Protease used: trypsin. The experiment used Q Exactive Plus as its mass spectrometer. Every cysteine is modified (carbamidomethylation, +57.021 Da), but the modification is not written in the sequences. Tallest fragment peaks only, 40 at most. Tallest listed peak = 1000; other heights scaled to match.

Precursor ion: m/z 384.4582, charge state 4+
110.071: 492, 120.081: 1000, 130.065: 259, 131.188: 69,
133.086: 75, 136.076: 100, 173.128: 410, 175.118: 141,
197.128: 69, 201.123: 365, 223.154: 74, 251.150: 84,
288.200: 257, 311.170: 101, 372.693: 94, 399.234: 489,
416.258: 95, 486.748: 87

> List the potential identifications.
HIQLHDLDFQIR
Reliability: 99%

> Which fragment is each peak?
H immonium 110.071 | F immonium 120.081 | y1 175.118 | a2 223.154 | b2 251.150 | y2 288.200 | b6++ 372.693 | y3-NH3 399.234 | y3 416.258 | b8++ 486.748

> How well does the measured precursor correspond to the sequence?
The theoretical value, m/z 384.4586, yields a relative error of -1.0 ppm.

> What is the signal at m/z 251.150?
The ion b2 accounts for m/z 251.150: the first 2 residues (HI), charge 1+.

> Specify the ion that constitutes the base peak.
At m/z 120.081 the ion is F immonium, which denotes the immonium ion of phenylalanine.